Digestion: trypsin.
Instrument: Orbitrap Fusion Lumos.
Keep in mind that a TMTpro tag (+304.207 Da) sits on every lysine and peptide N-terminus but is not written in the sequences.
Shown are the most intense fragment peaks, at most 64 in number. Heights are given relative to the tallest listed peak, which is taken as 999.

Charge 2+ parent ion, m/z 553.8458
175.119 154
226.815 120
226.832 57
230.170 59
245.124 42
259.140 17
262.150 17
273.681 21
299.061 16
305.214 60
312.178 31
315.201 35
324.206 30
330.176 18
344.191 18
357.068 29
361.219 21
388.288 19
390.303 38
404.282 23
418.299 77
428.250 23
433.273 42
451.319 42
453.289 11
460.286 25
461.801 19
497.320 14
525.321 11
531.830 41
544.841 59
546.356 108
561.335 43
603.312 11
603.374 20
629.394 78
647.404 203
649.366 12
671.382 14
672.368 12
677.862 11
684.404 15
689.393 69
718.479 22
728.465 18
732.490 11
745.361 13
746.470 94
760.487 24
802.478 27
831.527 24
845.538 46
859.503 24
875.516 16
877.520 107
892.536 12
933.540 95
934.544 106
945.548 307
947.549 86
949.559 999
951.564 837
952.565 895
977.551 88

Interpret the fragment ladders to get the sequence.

Precursor m/z = 553.8458, charge = 2+, neutral mass = 1105.677 Da.

y series, C-terminal residue first, counted from water plus a proton (19.018):
y1 175.119: +156.101 = R
y2 262.150: +87.031 = S
y3 361.219: +99.069 = V
y4 460.286: +99.067 = V
y5 561.335: +101.049 = T
y6 689.393: +128.058 = Q
Mass difference, last y ion to MH+: 417.29 = L/I with the terminal +304.21

b-ion series, N-terminus onward, starting at 1.007 (a proton):
b1 418.299: +417.292 = L/I with the terminal +304.21
b2 546.356: +128.057 = Q
b3 647.404: +101.048 = T
b4 746.470: +99.066 = V
b5 845.538: +99.068 = V
From the final b ion to the whole peptide (MH+ minus water): 243.14 = a gap that may be R + S (this step gives no order)

Answer: the peptide is IQTVVSR, with calculated mass 1105.678 Da. The mass differences alone cannot distinguish L from I.

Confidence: almost certain
Identified fragments: 175.119 y1, 245.124 y2-NH3, 262.150 y2, 305.214 whole tag, 344.191 y3-NH3, 361.219 y3, 390.303 a1, 418.299 b1, 428.250 internal-QTVV, 460.286 y4, 544.841 prec-H2O²⁺, 546.356 b2, 561.335 y5, 629.394 b3-H2O, 647.404 b3, 671.382 y6-H2O, 672.368 y6-NH3, 689.393 y6, 718.479 a4, 728.465 b4-H2O, 746.470 b4, 845.538 b5